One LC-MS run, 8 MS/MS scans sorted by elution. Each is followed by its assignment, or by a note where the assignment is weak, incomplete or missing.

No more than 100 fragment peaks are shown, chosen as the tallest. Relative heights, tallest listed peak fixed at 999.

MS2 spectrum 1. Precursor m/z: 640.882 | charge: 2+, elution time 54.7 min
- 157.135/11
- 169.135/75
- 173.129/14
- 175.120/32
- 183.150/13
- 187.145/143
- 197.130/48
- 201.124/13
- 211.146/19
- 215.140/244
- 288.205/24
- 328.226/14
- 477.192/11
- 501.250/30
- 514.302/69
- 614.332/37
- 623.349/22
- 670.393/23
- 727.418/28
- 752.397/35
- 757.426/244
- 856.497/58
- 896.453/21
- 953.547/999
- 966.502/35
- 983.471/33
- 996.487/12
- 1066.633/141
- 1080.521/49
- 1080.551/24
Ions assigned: y(1) (175.12), int(LP-CO) (183.15), a(2) (187.15), b(2)-H2O (197.13), int(LP) (211.15), b(2) (215.14), y(2) (288.21), b(3) (328.23), y(4) (514.30), y(5) (670.39), y(6) (757.43), y(7) (856.50), y(8) (953.55), y(9) (1066.63)
What it could be:
- TLLPVSK[Formyl]PEIR	90%
PTMs: formylation on K7; Explained intensity: 82%; Protein: Complement C5 (C5, P01031); Position in protein: 756-766

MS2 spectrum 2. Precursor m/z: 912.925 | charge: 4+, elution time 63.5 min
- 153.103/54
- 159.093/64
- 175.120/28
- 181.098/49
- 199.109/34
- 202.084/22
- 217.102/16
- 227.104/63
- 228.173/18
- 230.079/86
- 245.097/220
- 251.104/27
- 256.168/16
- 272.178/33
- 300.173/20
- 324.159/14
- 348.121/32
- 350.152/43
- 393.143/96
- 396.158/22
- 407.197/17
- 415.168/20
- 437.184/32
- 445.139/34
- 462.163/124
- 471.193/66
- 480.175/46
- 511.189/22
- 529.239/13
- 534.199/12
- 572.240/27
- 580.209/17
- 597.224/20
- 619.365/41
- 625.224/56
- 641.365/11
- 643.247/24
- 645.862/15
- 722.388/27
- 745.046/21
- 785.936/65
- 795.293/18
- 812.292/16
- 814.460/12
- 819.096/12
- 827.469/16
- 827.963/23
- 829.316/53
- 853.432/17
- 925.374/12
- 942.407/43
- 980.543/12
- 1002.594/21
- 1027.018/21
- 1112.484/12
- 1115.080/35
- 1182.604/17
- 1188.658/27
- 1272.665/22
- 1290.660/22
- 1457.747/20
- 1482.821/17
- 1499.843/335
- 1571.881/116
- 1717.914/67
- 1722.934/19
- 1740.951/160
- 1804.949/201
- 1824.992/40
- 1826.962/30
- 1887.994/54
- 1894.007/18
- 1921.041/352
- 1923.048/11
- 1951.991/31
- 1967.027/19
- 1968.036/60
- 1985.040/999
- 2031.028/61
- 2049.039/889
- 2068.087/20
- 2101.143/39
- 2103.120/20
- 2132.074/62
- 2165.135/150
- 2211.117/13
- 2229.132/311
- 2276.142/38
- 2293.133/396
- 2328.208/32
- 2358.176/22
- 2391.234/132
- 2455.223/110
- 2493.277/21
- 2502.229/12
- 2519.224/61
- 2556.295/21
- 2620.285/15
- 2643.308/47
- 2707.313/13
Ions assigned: imm(W) (159.09), y(1) (175.12), a(2) (202.08), b(2) (230.08), int(PEP) (324.16), b(3) (393.14), int(SYW) (437.18), b(4)-H2O (462.16), int(PEPM[Oxidation]) (471.19), b(4) (480.18), y(5) (619.37), b(5)-H2O (625.22), b(5) (643.25), y(14)++ (785.94), b(6)-NH3 (812.29), b(6) (829.32), b(7)-NH3 (925.37), b(7) (942.41), y(8) (1002.59), b(9)-H2O (1112.48), y(10) (1188.66), y(13)-NH3 (1482.82), y(13) (1499.84), y(17) (1951.99), y(18)-H2O (2031.03), y(18) (2049.04), y(19)-CH4SO (2132.07), y(20)-CH4SO (2229.13), y(20) (2293.13), y(21)-CH4SO (2358.18), y(22)-CH4SO (2455.22), y(22) (2519.22), y(23) (2620.29), y(24)-CH4SO (2643.31), y(24) (2707.31)
What it could be:
- NDYSYWLSTPEPM[Oxidation]PMSM[Dioxidation]APITGENIRPFISR	35%
- NDYSYWLSTPEP[Oxidation]MPM[Dioxidation]SMAPITGENIRPFISR	25%
- NDYSYWLSTPEPM[Oxidation]PM[Dioxidation]SMAPITGENIRPFISR	10%
- NDYSYWLSTPEPMPM[Dioxidation]SM[Oxidation]APITGENIRPFISR	5%
Too few site-determining ions to place the modification firmly.

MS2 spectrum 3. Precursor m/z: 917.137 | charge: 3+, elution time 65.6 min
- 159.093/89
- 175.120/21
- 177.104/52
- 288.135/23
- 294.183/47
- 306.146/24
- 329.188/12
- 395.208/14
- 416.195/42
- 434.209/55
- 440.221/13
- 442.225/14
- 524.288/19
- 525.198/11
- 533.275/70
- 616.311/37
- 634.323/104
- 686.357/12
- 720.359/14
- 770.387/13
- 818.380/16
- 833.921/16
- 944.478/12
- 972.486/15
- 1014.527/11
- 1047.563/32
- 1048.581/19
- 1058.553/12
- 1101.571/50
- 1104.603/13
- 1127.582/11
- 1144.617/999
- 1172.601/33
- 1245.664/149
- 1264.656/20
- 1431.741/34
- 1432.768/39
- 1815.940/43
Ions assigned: imm(W) (159.09), y(1) (175.12), a(1) (177.10), b(2)-H2O (288.14), b(2) (306.15), y(3) (395.21), b(3)-H2O (416.20), b(3) (434.21), y(9)++ (524.29), b(4) (533.28), b(5)-H2O (616.31), b(5) (634.32), b(9)-H2O (1014.53), y(9) (1047.56), y(19)++ (1058.55), b(10)-H2O (1101.57), y(10)-NH3 (1127.58), y(10) (1144.62), b(11)-H2O (1172.60), y(11) (1245.66), y(23)-NH3++ (1264.66), y(12) (1431.74)
What it could be:
- [Carbamidomethyl]-FTQVTPTSLSAQWTPPNVQLTGYR	40%

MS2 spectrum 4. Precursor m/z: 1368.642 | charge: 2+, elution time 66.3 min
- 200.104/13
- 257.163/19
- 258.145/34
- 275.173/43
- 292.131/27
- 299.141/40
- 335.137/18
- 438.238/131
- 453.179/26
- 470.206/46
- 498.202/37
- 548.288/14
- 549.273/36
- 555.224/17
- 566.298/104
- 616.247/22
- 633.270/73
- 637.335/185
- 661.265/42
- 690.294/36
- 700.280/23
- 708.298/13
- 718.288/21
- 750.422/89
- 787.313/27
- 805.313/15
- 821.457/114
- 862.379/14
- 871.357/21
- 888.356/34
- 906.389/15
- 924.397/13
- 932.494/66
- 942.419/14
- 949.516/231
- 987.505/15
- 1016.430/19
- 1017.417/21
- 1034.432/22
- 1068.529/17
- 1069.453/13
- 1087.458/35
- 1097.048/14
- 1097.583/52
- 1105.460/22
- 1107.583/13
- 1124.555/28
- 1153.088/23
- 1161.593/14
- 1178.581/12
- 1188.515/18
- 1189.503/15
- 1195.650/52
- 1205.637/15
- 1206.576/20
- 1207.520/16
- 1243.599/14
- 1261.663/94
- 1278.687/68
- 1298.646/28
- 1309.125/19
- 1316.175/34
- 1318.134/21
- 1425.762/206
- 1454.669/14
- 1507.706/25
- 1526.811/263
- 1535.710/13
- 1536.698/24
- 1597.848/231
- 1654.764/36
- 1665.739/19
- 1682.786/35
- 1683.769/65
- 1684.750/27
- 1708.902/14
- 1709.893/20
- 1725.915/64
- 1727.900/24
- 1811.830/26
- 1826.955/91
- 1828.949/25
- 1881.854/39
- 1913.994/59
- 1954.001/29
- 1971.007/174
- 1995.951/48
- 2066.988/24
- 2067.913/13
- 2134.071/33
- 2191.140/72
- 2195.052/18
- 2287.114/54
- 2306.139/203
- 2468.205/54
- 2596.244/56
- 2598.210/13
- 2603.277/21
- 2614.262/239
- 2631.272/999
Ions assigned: no ion series assigned
What it could be: unknown

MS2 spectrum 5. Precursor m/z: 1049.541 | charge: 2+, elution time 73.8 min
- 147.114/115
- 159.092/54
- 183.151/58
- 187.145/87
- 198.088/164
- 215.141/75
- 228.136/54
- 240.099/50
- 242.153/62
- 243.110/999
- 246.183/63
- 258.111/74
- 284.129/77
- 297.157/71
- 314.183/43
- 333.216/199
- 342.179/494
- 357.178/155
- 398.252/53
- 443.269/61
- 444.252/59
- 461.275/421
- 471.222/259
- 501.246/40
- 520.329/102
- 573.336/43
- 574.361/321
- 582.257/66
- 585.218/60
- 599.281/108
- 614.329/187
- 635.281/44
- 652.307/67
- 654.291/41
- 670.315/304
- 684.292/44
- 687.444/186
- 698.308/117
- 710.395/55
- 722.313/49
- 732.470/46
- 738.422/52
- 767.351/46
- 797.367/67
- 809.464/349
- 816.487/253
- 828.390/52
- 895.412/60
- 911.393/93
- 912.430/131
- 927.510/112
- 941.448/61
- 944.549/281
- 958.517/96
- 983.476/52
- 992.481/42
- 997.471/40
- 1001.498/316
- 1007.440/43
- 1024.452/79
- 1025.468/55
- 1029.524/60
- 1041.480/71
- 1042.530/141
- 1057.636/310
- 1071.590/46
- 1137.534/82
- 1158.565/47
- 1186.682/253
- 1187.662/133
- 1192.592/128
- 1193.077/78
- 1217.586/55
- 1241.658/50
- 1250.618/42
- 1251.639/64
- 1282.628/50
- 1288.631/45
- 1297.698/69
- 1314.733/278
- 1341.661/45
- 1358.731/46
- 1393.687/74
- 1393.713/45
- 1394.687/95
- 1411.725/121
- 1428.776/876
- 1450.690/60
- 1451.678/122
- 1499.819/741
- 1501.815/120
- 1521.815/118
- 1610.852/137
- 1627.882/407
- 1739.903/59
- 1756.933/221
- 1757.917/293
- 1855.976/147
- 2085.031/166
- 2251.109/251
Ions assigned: y(1) (147.11), int(QV) (228.14), int(EQ-H2O) (240.10), int(LQ) (242.15), b(2) (243.11), y(2) (246.18), int(EQ) (258.11), a(3) (314.18), y(3) (333.22), b(3) (342.18), int(QVE) (357.18), y(4)-H2O (443.27), y(4)-NH3 (444.25), y(4) (461.28), b(4) (471.22), y(5) (574.36), b(5)-NH3 (582.26), b(5) (599.28), b(6)-H2O (652.31), b(6) (670.32), y(6) (687.44), y(7) (816.49), b(8) (912.43), y(8)-NH3 (927.51), y(8) (944.55), b(9)-NH3 (1024.45), b(9) (1041.48), y(9) (1057.64), b(10)-NH3 (1137.53), y(10) (1186.68), b(11) (1282.63), y(11)-NH3 (1297.70), y(11) (1314.73), y(12) (1428.78), y(13) (1499.82), y(14)-NH3 (1610.85), y(14) (1627.88), y(15)-NH3 (1739.90), y(15) (1756.93), y(16) (1855.98)
What it could be:
- [Carbamidomethyl]-GQVEQANQELQELIQSVK	55%

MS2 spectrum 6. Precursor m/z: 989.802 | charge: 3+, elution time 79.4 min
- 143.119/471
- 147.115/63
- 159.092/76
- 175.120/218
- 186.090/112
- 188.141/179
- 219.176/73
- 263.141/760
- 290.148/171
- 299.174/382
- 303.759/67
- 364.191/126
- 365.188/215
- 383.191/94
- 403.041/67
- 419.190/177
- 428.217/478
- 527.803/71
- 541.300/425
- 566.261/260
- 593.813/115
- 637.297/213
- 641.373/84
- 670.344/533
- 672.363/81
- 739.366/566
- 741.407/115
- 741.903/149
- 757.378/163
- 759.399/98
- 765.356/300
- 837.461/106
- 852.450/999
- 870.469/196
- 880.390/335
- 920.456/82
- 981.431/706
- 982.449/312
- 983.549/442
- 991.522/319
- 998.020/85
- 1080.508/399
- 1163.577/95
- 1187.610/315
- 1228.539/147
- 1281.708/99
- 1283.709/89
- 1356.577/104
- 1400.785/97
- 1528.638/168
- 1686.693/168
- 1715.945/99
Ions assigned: a(1) (143.12), y(1) (175.12), int(AN) (186.09), y(2) (290.15), b(2) (299.17), y(3) (419.19), b(3) (428.22), b(4) (541.30), y(4) (566.26), y(5) (637.30), b(5) (670.34), b(6)-H2O (739.37), b(6) (757.38), y(6) (765.36), b(7)-H2O (852.45), b(7) (870.47), y(7) (880.39), y(8) (981.43), b(8) (983.55), y(9) (1080.51), b(11) (1281.71), y(11) (1356.58), y(13) (1528.64), y(15) (1686.69)
What it could be:
- [Carbamidomethyl]-LQELESLIANLGTGDEM[Oxidation]VTDQAFEDR	75%

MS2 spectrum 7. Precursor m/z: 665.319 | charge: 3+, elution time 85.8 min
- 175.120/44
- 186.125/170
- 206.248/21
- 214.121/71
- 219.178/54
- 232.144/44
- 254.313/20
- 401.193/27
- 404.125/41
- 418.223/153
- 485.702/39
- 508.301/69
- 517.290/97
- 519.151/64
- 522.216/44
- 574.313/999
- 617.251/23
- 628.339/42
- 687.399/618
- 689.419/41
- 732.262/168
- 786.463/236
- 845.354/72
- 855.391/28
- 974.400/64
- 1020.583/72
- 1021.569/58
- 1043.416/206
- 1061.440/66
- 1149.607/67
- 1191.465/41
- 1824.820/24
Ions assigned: y(1) (175.12), a(2) (186.13), b(2) (214.12), y(2) (232.14), y(3)-NH3 (401.19), int(NEC[Carbamidomethyl]) (404.13), y(3) (418.22), y(4) (517.29), int(NEC[Carbamidomethyl]D) (519.15), y(5) (574.31), b(5) (617.25), y(6) (687.40), b(6) (732.26), y(7) (786.46), b(7) (845.35), b(8) (974.40), y(9) (1020.58), b(9)-H2O (1043.42), b(9) (1061.44), y(10) (1149.61), b(10)-NH3 (1191.47)
What it could be:
- [Carbamidomethyl]-GVNEC[Carbamidomethyl]DIESFVLGVWGR	65%

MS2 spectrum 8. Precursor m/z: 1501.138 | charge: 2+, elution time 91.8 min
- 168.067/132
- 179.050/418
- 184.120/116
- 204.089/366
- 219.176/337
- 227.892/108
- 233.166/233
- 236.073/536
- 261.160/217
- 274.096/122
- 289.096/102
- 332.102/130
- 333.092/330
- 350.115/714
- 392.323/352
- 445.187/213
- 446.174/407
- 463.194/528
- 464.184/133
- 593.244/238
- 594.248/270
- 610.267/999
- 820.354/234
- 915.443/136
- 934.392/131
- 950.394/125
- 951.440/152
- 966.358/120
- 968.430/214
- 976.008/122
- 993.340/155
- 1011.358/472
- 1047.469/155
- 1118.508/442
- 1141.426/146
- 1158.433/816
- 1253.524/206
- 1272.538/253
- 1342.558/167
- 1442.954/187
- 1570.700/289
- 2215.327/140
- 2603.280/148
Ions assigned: y(1) (179.05), int(FL-CO) (233.17), y(2) (236.07), int(FL) (261.16), y(3)-NH3 (333.09), y(3) (350.12), y(4)-H2O (445.19), y(4)-NH3 (446.17), y(4) (463.19), y(5)-NH3 (593.24), y(5)-NH3 M+1 (594.25), y(5) (610.27), y(7)-H2O (820.35), y(8)-NH3 (950.39), b(9)-H2O (993.34), b(9) (1011.36), b(10) (1158.43), b(11)-H2O (1253.52), b(12) (1342.56)
What it could be:
- DTTC[Carbamidomethyl]SSC[Carbamidomethyl]QAFLANLDEFAEDIFLNGC[Carbamidomethyl] picked at isotope +3	90%
PTMs: carbamidomethylation on C4, carbamidomethylation on C7 and carbamidomethylation on C26; Explained intensity: 62%; Protein: Complement C5 (C5, P01031); Position in protein: 1651-1676

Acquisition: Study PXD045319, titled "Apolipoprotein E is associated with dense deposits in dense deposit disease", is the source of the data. The biological material was derived from Homo sapiens. The study compares the glomerular proteome of two forms of C3 glomerulopathy, dense deposit disease and C3 glomerulonephritis, to explain why deposits appear dense only in dense deposit disease. Glomeruli were laser-microdissected from kidney biopsies of patient cases and controls and analysed by label-free LC-MS/MS. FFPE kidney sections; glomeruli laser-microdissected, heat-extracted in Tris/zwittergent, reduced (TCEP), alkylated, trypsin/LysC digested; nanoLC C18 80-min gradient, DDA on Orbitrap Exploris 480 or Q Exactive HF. enzyme=trypsin.